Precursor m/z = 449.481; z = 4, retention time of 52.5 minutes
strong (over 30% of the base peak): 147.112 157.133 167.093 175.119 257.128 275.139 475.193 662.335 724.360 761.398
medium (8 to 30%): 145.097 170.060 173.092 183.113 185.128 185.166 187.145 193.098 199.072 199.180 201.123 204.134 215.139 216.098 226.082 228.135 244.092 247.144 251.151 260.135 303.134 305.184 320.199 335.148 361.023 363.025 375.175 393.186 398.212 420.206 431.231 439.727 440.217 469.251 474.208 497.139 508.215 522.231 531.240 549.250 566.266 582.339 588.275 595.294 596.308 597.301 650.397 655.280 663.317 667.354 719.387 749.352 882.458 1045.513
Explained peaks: 147.112 y1 +K; 204.134 y2 +G; 398.212 y3 +H(cam); 469.251 y4 +A; 582.339 y5 +L; 719.387 y6 +H; 882.458 y7 +Y; 1045.513 y8 +Y; 749.352 y12++; 185.128 b2 +AL; 596.308 b6-NH3; 157.133 a2
Putative IDs:
* ALLNNSHYYHLAH(cam)GK	0.90
Molecular formula: C81H119N25O22
Theoretical neutral mass: 1793.8962 Da
Intensity explained: 23%
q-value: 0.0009
Precursor neutral mass: 1793.895 Da
Order not fixed by the main ion series: A1-L2, N4-H7

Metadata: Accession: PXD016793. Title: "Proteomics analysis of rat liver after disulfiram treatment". The sample analysed here came from Rattus norvegicus. Sample details: strain: Sprague-Dawley; material: liver; treatment: none (standard diet alone); dose: 0 mg/kg body weight; medium: standard diet; time: 12 weeks. For digestion, trypsin was used. Mass spectrometer Q Exactive, fragmentation HCD.